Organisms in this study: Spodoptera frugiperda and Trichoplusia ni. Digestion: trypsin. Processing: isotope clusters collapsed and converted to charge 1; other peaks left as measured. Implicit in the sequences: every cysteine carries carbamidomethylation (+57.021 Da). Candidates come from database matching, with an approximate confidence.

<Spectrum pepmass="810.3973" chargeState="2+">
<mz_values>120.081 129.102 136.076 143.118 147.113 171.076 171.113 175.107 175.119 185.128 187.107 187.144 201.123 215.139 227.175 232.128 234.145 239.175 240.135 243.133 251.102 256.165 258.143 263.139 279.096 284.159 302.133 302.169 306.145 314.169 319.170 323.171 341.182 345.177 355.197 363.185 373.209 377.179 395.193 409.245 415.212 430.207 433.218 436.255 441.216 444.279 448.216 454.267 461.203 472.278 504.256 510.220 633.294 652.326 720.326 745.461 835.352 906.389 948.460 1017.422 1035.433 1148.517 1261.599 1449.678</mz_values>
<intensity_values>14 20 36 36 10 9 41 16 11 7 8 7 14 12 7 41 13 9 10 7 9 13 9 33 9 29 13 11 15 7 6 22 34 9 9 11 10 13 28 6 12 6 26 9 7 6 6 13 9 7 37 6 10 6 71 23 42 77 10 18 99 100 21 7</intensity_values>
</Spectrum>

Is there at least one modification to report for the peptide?
The answer is no.

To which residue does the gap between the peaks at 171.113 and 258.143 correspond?
The gap is 87.030, which matches serine (S), residue mass 87.032.

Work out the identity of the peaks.
175.12 -> y(1) +R | 319.17 -> y(3) +SG | 433.22 -> y(5) +GG | 504.26 -> y(6) +A | 633.29 -> y(7) +E | 720.33 -> y(8) +S | 835.35 -> y(9) +D | 906.39 -> y(10) +A | 1035.43 -> y(11) +E | 1148.52 -> y(12) +L | 1261.60 -> y(13) +L | 1449.68 -> y(15) +ST | 171.11 -> b(2) +AV | 258.14 -> b(3) +S | 472.28 -> b(5) +TL | 1017.42 -> y(11)-H2O | 240.14 -> b(3)-H2O | 341.18 -> b(4)-H2O | 454.27 -> b(5)-H2O | 143.12 -> a(2) | 444.28 -> a(5) | 187.11 -> int. VS | 187.14 -> int. TL-CO | 215.14 -> int. TL | 227.18 -> int. LL | 243.13 -> int. LE | 284.16 -> int. STL-H2O | 302.17 -> int. STL | 314.17 -> int. LEA

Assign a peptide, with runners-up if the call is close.
AVSTLLEADSEAGGSGR (99%)

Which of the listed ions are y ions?
y1, y3, y5, y6, y7, y8, y9, y10, y11, y12, y13 and y15.